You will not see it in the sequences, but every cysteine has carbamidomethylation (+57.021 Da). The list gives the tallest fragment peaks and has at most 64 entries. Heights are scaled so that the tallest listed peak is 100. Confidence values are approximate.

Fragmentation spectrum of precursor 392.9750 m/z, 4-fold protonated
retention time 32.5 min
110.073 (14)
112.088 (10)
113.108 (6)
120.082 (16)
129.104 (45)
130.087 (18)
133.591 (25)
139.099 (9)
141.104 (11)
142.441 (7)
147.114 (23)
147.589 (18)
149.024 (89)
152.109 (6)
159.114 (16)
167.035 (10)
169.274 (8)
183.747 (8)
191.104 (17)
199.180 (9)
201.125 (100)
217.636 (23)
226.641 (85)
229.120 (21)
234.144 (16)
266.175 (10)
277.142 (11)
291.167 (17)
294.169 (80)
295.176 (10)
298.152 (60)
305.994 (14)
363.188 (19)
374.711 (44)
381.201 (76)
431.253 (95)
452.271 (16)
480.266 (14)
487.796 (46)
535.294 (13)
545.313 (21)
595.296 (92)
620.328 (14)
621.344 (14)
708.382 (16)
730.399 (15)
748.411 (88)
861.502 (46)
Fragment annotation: y1 +K at 147.114, y2 +S at 234.144, y3 +G at 291.167, y5 +PF at 535.294, y7 +GR at 748.411, y7 2+ at 374.711, y8 +I at 861.502, y8 2+ at 431.253, y9 2+ +L at 487.796, y10 2+ +D at 545.313, b2 +RH at 294.169, b2 2+ at 147.589, b3 +S at 381.201, b3 2+ at 191.104, b4 +V at 480.266, b5 +D at 595.296, b5 2+ at 298.152, b6 +L at 708.382, y1-H2O at 129.104, y1-NH3 at 130.087, y7-H2O at 730.399, b2-NH3 at 277.142, b3-H2O at 363.188, a2 at 266.175, int(DL-CO) at 201.125, int(DL) at 229.120, immonium H at 110.073, immonium R-NH3 at 112.088, immonium F at 120.082
Proposed sequence: RHSVDLIGRPFGSK (99%)
Modified residues: none
Mass error: +8.0 ppm
Cleavages seen: 10 of 13
Source protein: tRNA (adenine(58)-N(1))-methyltransferase catalytic subunit TRMT61A (TRMT61A, Q96FX7)
Protein positions: 44-57
Protein's organism: Homo sapiens
Order taken from the database: R1-H2, G8-R9, P10-F11

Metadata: Sample source (organism): Homo sapiens. Fragmentation used: HCD.